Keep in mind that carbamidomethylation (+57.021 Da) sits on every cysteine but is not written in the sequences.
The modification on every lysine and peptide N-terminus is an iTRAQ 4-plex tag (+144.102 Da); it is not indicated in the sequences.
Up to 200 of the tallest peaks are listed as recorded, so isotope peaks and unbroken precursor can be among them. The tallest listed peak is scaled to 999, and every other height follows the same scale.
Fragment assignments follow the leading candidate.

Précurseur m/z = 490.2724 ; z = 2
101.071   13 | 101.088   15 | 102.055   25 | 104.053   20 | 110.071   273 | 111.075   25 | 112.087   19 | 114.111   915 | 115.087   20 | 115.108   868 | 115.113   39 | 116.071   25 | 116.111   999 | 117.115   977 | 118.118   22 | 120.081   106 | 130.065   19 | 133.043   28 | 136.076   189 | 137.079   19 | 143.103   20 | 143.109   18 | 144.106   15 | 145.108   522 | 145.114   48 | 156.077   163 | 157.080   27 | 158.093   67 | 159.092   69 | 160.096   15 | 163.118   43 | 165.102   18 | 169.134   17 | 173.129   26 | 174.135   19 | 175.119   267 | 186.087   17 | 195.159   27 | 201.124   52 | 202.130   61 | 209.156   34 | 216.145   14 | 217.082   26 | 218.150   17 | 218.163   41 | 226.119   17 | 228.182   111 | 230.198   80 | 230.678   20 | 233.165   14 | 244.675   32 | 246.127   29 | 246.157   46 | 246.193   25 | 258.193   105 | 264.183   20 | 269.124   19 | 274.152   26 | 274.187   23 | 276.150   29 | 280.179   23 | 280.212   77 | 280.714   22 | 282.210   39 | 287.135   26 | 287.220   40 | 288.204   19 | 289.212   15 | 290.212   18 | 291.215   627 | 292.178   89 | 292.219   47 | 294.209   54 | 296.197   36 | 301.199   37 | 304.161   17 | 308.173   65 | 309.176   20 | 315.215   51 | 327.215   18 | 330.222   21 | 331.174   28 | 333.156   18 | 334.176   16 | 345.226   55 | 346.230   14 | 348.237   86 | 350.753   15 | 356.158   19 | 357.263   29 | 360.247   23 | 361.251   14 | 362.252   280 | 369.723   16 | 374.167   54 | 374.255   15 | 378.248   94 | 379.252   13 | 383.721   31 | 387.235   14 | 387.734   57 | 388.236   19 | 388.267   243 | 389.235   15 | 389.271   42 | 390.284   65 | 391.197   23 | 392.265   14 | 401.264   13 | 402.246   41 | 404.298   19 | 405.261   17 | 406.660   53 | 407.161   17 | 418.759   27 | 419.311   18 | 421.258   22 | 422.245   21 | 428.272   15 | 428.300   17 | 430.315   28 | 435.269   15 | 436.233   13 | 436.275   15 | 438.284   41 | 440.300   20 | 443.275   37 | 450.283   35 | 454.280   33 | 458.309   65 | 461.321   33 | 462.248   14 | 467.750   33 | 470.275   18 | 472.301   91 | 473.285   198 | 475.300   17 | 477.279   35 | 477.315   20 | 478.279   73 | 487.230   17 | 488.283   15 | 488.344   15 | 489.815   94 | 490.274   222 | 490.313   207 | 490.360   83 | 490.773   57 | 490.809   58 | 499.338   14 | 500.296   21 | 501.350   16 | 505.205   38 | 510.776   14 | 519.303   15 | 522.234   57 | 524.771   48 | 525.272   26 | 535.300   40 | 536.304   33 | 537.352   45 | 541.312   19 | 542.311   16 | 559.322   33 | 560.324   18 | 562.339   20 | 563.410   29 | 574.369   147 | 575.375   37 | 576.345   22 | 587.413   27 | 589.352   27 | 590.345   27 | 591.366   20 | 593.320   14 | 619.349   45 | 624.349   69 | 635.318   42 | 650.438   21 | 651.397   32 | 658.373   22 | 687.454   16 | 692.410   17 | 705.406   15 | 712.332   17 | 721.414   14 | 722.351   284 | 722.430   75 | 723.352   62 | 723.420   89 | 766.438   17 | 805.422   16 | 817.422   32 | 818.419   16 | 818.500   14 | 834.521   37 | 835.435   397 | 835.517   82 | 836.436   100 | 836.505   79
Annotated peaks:
175.119,y1
304.161,y2
391.197,y3
522.234,y4
635.318,y5
722.351,y6
258.193,b1
345.226,b2
458.309,b3
589.352,b4
805.422,b6
158.093,y1-NH3
287.135,y2-NH3
374.167,y3-NH3
505.205,y4-NH3
327.215,b2-H2O
440.300,b3-H2O
658.373,b5-H2O
230.198,a1
430.315,a3
490.274,precursor²⁺
102.055,immonium E
104.053,immonium M
112.087,immonium R-NH3
145.108,whole tag
114.111,reporter ion
115.108,reporter ion
115.113,reporter ion
116.111,reporter ion
117.115,reporter ion
118.118,reporter ion iso1
346.230,b2 iso1
490.773,precursor²⁺ iso1
723.352,y6 iso1
Sequences that fit:
1. LSIMSER (0.98)
PTMs: only the fixed ones
Formula: C38[13C]3H74N11[15N]O13S
Calculated monoisotopic mass: 978.5290 Da
Intensity explained: 44%
Protein: Leucine-rich PPR motif-containing protein, mitochondrial (Lrpprc, Q6PB66)
Residues: 1235-1241
Neutral mass: 978.530 Da
Order not shown by the fragments: none

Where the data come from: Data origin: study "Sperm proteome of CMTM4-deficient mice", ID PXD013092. The origin of the sample is Mus musculus. Experimental condition: material: sperm; itraq mix: Cmtm4 knockout and wild type. Protease: trypsin. The spectra were recorded on Q Exactive.